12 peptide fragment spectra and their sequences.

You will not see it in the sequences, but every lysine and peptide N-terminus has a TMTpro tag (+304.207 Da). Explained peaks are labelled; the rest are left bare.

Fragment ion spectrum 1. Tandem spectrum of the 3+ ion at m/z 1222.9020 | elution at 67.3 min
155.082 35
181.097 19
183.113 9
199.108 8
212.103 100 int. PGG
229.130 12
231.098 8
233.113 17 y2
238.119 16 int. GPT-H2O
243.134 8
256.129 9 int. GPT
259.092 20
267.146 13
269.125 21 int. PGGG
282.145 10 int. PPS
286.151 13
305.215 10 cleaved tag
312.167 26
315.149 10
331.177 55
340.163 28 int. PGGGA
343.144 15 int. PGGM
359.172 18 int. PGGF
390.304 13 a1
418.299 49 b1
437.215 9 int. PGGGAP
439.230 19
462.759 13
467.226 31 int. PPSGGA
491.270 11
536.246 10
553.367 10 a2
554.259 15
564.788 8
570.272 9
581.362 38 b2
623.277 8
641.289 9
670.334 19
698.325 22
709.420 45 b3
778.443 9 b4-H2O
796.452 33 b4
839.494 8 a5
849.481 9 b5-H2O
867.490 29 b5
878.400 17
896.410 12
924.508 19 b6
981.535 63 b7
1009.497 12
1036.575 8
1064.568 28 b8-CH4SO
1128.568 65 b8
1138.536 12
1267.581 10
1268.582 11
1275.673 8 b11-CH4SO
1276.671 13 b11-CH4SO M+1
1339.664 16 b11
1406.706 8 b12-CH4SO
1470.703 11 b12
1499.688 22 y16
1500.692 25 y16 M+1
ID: LYQSAGGM(ox)PGGMPGGFPGGGAPPSGGASSGPTIEEVD
ID confidence: 90%
PTMs: oxidation on M8; Chemical formula: C151[13C]7H241N39[15N]2O55S2; Calculated mass: 3665.6939 Da; Explained intensity: 63%; Order not shown by the fragments: P9-G11, P13-A21, P22-E35, V36-D37

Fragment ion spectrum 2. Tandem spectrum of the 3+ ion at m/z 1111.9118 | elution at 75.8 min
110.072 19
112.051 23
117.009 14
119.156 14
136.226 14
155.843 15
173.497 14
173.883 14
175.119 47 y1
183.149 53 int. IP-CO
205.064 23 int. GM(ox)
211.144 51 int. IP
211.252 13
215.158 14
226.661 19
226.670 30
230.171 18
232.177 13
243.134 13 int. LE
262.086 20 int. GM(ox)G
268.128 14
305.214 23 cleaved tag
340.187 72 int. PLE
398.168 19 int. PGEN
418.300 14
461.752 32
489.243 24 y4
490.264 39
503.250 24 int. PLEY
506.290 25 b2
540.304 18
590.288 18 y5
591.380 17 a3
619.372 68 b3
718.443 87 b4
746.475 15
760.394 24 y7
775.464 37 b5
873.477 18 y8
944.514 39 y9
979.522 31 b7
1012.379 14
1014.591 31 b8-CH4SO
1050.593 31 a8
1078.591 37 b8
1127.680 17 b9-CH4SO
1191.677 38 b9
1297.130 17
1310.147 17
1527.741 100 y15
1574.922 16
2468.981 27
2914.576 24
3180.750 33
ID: SNLVGM(ox)GVIPLEYLPGENADALGLTGQER
ID confidence: 99%
PTMs: oxidation on M6; Chemical formula: C139[13C]7H238N36[15N]2O48S; Calculated mass: 3332.7247 Da; Explained intensity: 66%; Order not shown by the fragments: S1-N2, M6-G7, P10-L14, P15-D20, G23-L24, G26-E28

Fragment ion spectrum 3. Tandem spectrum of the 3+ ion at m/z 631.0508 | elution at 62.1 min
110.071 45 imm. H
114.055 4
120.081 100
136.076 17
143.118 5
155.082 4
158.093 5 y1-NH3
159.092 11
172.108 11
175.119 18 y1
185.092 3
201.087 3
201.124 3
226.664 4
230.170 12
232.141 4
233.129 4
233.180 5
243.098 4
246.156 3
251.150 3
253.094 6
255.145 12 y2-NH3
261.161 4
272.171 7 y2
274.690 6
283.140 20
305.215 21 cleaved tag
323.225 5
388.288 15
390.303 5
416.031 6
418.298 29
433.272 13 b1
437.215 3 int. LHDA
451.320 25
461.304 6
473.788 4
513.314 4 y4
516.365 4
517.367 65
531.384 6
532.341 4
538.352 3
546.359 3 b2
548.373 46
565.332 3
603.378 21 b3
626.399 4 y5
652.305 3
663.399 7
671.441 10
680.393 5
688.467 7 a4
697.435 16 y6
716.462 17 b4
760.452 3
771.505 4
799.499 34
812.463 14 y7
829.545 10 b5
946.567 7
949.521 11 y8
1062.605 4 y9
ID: QLGLLLHDAIQIPR
ID confidence: 99%
PTMs: only the fixed ones; Chemical formula: C80[13C]7H148N22[15N]2O22; Calculated mass: 1890.1376 Da; Explained intensity: 31%; Order not shown by the fragments: Q11-I12

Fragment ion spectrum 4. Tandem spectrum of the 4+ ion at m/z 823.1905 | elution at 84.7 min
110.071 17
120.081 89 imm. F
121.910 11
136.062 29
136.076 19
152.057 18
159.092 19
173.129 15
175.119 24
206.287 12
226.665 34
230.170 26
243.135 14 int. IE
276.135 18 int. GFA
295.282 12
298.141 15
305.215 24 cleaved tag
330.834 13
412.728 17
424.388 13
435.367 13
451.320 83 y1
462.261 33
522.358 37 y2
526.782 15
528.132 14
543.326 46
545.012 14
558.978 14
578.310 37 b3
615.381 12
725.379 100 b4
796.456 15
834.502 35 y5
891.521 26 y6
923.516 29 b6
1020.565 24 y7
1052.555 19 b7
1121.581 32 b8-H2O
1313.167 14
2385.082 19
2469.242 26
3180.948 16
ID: SADFVVESIGSEVGSLGFAIEGPSQAK
ID confidence: 90%
PTMs: only the fixed ones; Chemical formula: C134[13C]14H235N31[15N]4O48; Calculated mass: 3288.7375 Da; Explained intensity: 51%; Order not shown by the fragments: S1-D3, S8-I20, P23-Q25

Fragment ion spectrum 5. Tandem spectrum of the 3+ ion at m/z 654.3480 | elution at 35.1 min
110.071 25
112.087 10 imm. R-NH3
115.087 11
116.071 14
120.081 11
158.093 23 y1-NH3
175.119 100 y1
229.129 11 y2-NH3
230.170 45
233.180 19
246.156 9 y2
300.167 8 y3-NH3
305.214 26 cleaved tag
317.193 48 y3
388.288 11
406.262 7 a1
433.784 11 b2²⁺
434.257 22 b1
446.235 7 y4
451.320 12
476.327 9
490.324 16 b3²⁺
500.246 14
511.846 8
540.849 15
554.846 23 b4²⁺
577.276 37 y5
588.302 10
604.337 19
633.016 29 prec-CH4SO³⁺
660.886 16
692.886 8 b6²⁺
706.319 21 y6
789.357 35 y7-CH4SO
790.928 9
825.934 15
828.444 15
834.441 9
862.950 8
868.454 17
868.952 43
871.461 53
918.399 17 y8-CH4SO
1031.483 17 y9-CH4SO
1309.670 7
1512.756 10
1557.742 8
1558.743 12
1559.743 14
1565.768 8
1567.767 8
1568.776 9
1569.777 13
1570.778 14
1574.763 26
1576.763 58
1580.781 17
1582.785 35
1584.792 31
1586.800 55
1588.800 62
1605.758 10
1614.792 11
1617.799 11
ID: EKLEM(ox)EMEAAR
ID confidence: 99%
PTMs: oxidation on M5; Chemical formula: C70[13C]14H143N17[15N]4O27S2; Calculated mass: 1960.0255 Da; Explained intensity: 37%; Order not shown by the fragments: none

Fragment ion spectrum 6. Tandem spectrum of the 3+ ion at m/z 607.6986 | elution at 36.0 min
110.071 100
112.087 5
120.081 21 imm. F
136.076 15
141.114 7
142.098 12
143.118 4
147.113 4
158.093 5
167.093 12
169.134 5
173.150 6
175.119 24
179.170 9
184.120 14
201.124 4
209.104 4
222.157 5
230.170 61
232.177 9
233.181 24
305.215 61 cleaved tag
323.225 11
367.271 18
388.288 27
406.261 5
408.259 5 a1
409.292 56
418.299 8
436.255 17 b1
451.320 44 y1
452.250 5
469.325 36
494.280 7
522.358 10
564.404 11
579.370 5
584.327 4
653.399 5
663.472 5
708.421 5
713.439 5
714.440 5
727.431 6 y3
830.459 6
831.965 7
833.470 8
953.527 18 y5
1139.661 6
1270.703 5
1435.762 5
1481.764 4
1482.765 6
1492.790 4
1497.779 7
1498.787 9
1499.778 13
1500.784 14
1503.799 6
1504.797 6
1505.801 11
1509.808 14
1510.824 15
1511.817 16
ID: MKPEFEK
ID confidence: 90%
PTMs: only the fixed ones; Chemical formula: C65[13C]21H140N12[15N]6O21S; Calculated mass: 1820.0688 Da; Explained intensity: 19%; Order not shown by the fragments: P3-E4, F5-E6

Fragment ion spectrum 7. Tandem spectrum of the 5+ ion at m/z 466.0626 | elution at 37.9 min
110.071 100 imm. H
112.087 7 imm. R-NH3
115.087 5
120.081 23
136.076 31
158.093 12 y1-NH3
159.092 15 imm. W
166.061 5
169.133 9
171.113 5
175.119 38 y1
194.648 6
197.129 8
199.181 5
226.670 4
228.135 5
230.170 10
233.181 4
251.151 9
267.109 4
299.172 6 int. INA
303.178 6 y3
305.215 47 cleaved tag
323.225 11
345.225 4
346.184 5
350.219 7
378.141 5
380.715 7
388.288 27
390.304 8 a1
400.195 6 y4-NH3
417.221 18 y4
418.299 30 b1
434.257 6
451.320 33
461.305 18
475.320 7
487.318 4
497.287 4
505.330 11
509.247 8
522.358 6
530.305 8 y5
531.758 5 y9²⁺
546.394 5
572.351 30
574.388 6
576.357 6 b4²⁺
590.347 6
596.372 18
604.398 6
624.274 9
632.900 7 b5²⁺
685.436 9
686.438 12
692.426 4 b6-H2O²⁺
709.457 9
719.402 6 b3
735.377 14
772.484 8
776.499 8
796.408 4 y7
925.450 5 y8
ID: IWDKLHEEHINAGR
ID confidence: 99%
PTMs: only the fixed ones; Chemical formula: C92[13C]14H166N26[15N]4O28; Calculated mass: 2325.2839 Da; Explained intensity: 43%; Order not shown by the fragments: W2-D3, E8-H9, A12-G13

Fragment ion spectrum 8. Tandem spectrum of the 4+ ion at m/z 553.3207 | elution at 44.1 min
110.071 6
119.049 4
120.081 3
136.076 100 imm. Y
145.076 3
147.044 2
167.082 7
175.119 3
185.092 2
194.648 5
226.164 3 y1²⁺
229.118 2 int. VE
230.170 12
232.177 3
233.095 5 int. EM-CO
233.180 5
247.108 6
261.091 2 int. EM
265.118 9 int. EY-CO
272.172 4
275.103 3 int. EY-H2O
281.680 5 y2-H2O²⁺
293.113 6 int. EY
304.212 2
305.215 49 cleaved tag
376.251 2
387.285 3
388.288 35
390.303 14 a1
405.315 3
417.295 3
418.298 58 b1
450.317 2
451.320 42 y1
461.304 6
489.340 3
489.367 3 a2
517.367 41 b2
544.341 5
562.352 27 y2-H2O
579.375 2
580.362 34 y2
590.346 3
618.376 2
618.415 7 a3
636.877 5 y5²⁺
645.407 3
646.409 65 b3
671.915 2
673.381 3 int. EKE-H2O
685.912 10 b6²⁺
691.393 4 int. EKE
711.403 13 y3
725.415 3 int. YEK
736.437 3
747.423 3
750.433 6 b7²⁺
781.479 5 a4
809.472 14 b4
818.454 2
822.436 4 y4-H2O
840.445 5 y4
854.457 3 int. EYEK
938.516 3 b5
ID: IVEYEKEMEK
ID confidence: 99%
PTMs: only the fixed ones; Chemical formula: C81[13C]21H167N15[15N]6O29S; Calculated mass: 2209.2486 Da; Explained intensity: 79%; Order not shown by the fragments: none

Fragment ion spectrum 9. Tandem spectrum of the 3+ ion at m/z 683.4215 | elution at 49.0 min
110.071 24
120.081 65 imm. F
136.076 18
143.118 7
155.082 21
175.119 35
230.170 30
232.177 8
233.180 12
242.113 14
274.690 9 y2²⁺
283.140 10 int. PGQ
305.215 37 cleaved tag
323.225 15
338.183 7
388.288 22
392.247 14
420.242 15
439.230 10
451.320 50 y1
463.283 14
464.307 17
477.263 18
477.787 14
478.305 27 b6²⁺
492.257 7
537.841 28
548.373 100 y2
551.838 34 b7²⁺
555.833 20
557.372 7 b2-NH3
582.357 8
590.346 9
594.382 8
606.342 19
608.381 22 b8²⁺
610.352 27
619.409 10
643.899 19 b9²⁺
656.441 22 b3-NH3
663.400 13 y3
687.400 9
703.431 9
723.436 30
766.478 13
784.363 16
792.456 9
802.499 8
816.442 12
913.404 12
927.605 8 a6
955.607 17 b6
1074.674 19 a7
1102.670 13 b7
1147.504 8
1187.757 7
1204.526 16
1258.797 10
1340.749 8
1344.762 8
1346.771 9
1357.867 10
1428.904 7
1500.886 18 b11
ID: RIVPGQFLAVDPK
ID confidence: 99%
PTMs: only the fixed ones; Chemical formula: C83[13C]14H160N20[15N]4O23; Calculated mass: 2047.2439 Da; Explained intensity: 43%; Order not shown by the fragments: R1-Q6

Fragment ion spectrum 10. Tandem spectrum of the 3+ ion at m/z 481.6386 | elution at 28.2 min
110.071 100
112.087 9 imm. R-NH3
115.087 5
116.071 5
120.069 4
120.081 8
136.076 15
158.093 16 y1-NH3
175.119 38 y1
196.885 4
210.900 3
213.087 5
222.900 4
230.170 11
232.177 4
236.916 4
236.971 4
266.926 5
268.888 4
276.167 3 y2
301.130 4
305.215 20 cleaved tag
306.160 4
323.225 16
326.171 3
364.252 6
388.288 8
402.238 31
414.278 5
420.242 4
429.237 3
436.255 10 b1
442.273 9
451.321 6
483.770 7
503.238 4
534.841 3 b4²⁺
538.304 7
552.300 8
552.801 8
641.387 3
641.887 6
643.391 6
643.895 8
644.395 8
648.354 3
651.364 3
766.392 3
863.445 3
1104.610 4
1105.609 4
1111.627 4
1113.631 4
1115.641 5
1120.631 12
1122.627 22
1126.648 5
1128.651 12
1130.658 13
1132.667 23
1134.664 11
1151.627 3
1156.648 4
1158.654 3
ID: MISKVTR
ID confidence: 90%
PTMs: only the fixed ones; Chemical formula: C51[13C]14H117N13[15N]4O16S; Calculated mass: 1441.8936 Da; Explained intensity: 17%; Order not shown by the fragments: I2-K4

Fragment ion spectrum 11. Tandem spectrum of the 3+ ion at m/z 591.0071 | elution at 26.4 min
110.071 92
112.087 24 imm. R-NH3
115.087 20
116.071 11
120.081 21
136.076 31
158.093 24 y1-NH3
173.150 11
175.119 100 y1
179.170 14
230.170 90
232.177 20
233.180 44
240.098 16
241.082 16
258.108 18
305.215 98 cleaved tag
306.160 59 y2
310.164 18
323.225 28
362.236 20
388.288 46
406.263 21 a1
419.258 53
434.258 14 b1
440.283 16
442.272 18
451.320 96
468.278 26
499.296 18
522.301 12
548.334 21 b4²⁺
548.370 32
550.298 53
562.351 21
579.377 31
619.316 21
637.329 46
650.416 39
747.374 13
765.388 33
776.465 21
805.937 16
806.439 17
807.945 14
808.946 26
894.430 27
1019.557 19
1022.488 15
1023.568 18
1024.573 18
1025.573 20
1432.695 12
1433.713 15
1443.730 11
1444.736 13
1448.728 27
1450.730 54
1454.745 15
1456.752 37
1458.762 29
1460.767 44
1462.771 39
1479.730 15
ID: ETQKLQEMR
ID confidence: 90%
PTMs: only the fixed ones; Chemical formula: C63[13C]14H133N17[15N]4O23S; Calculated mass: 1769.9955 Da; Explained intensity: 19%; Order not shown by the fragments: T2-K4, L5-E7

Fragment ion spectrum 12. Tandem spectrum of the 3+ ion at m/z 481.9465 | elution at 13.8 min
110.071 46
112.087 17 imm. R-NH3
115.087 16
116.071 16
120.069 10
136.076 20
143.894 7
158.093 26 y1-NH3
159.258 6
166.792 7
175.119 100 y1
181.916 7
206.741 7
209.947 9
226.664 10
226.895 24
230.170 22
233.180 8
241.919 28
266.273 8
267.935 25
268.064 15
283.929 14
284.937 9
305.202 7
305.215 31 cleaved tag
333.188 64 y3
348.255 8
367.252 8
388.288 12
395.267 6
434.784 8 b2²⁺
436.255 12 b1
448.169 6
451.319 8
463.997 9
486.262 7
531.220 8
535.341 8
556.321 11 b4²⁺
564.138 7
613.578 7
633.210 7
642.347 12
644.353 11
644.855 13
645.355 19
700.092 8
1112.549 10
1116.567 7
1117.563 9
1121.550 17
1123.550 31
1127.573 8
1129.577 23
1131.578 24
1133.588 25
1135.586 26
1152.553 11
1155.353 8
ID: MKQDASR
ID confidence: 85%
PTMs: only the fixed ones; Chemical formula: C48[13C]14H108N14[15N]4O18S; Calculated mass: 1442.8161 Da; Explained intensity: 28%; Order not shown by the fragments: Q3-D4, A5-S6

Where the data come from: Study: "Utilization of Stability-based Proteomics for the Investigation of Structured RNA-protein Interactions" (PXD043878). Organism(s): Homo sapiens. Sample conditions: strain: LNCaP; material: nuclear lysate. The digesting enzyme was trypsin. For these measurements the instrument was Orbitrap Exploris 480 and fragmentation was done by HCD.